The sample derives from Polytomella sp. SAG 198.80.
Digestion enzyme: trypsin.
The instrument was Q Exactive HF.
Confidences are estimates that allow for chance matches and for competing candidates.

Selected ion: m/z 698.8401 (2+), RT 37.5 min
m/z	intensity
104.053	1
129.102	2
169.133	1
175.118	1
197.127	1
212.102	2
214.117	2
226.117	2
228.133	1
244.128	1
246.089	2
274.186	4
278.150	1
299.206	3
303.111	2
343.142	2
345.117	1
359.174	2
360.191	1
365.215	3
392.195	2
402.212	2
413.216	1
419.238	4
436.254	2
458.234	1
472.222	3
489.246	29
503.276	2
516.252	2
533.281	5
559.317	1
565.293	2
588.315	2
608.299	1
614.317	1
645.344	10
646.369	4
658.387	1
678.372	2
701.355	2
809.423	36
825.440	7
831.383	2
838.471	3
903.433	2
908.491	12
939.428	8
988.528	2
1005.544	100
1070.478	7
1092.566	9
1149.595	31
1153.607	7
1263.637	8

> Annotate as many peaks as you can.
104.053 Imm-M, 129.102 a2, 214.117 b3, 278.150 y2, 392.195 y3, 458.234 b5, 472.222 y4-NH3, 489.246 y4, 588.315 y5, 939.428 y8, 1070.478 y9

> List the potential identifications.
VGGLMMYGVPNMK
Confidence: almost certain
Close rivals: none

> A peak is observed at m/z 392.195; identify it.
The ion observed at m/z 392.195 is y3. It represents the last 3 residues (NMK), charge 1+.

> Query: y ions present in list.
y2, y3, y4, y5, y8 and y9.